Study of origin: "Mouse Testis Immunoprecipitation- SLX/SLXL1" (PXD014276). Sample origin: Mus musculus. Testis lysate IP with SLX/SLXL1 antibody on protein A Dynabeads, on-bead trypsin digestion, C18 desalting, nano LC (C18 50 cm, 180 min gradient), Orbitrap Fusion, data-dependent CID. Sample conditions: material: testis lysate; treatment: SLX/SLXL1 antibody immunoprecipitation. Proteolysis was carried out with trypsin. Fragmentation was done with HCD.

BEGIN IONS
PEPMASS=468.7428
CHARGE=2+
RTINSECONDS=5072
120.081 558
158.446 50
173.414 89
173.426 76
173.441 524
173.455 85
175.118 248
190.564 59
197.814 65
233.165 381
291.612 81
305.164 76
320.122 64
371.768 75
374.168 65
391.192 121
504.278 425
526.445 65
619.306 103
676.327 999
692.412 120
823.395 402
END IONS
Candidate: LFGDITDR - 0.99
Formula: C41H65N11O14; Theoretical neutral mass: 935.4712 Da; Share of listed intensity explained: 71%; Cleavages seen: 6 of 7; Species: Mus musculus
Annotated peaks: 120.081 [imm. F] | 175.118 [y1] | 233.165 [a2] | 320.122 [internal-FGD] | 374.168 [y3-17] | 391.192 [y3] | 504.278 [y4] | 619.306 [y5] | 676.327 [y6] | 823.395 [y7]